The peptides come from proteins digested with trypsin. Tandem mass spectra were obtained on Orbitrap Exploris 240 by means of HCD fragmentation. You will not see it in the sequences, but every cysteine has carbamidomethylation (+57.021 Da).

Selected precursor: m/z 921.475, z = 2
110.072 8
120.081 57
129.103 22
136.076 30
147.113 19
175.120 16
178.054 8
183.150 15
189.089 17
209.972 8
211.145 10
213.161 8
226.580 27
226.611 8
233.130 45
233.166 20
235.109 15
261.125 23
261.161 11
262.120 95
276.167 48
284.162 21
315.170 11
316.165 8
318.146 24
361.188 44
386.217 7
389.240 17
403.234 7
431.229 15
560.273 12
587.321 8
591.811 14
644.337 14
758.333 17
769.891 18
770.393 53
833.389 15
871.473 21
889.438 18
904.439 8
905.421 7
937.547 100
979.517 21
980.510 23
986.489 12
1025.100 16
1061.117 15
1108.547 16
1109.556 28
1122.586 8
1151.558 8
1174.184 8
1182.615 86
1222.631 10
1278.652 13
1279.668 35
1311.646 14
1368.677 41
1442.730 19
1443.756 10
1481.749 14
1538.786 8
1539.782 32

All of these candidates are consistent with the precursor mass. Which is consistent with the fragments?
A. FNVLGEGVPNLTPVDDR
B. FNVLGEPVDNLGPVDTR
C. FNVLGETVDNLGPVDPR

B
Series b and y, matched ions: 8 for A, 13 for B and 8 for C.

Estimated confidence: 0.99
Marked peaks: Imm-F at 120.081, y1 at 175.120, b2 at 262.120, y2 at 276.167, b3 at 361.188, y5 at 587.321, y11++ at 591.811, y6 at 644.337, y8 at 871.473, y9 at 986.489, y11 at 1182.615, y12 at 1311.646, y13 at 1368.677, y14 at 1481.749